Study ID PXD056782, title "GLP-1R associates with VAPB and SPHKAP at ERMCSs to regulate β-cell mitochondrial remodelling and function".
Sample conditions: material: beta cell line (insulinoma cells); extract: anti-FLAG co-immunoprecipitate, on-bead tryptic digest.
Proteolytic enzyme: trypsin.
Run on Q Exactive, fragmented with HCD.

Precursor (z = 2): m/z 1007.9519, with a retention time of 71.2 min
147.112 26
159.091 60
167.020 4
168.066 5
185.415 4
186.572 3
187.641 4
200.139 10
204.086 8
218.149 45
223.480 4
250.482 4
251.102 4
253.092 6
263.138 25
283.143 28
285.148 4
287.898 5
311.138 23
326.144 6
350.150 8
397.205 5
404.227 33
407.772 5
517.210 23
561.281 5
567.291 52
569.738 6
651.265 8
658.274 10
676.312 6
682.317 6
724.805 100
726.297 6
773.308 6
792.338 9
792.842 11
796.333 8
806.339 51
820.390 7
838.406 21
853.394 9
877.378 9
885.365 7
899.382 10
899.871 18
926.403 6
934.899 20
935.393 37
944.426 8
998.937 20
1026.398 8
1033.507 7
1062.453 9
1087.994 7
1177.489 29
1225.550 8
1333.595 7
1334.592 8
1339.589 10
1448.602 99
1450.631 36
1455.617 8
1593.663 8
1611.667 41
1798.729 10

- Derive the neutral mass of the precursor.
  2013.889 Da. Working: subtract the proton mass 1.00728 from the m/z, then multiply by 2.

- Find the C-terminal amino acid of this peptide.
  K (lysine).

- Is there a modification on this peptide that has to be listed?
  None.

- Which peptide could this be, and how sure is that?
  {"YFLHDDRDDGVDYWAK": 0.99}

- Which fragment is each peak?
  m/z 147.112: y1
m/z 218.149: y2
m/z 404.227: y3
m/z 567.291: y4
m/z 682.317: y5
m/z 838.406: y7
m/z 1339.589: y11
m/z 796.333: y13(2+)
m/z 311.138: b2
m/z 561.281: b4
m/z 676.312: b5
m/z 1062.453: b8
m/z 1177.489: b9
m/z 1448.602: b12
m/z 724.805: b12(2+)
m/z 1611.667: b13
m/z 806.339: b13(2+)
m/z 899.382: b14(2+)
m/z 934.899: b15(2+)
m/z 200.139: y2-H2O
m/z 820.390: y7-H2O
m/z 1593.663: b13-H2O
m/z 283.143: a2
m/z 998.937: prec-H2O(2+)
m/z 253.092: HD internal
m/z 350.150: YW internal
m/z 159.091: W immonium
m/z 935.393: b15(2+) iso1

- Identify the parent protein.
  Mitochondrial fission regulator 2 (Bclaf1, A0A0G2K1G0), residues 852 to 867.